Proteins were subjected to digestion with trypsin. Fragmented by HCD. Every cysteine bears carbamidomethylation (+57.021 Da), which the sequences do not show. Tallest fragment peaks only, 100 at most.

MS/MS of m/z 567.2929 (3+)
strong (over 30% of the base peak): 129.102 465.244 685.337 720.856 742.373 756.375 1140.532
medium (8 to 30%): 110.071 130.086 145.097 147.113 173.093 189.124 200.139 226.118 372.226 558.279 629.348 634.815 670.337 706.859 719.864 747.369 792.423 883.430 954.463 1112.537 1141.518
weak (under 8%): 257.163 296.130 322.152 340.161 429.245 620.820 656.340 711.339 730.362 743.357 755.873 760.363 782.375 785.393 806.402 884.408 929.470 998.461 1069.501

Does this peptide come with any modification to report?
No.

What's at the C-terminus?
A = alanine.

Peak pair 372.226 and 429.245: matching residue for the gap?
Observed 57.019, residue mass 57.021, matched to glycine (G).

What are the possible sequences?
TAAKGEATAERPGEAAVA (high)

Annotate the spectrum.
145.097 = a2, 173.093 = b2, 189.124 = y2, 200.139 = internal-AK, 226.118 = b3-H2O, 372.226 = b4, 429.245 = b5, 558.279 = b6, 620.820 = b13²⁺, 685.337 = b14²⁺, 719.864 = y15-H2O²⁺, 720.856 = b15²⁺, 730.362 = b8, 747.369 = b16-H2O²⁺, 755.873 = y16-NH3²⁺, 756.375 = b16²⁺

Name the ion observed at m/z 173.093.
mz=173.093; ion=b2; description=the first 2 residues (TA), charge 1+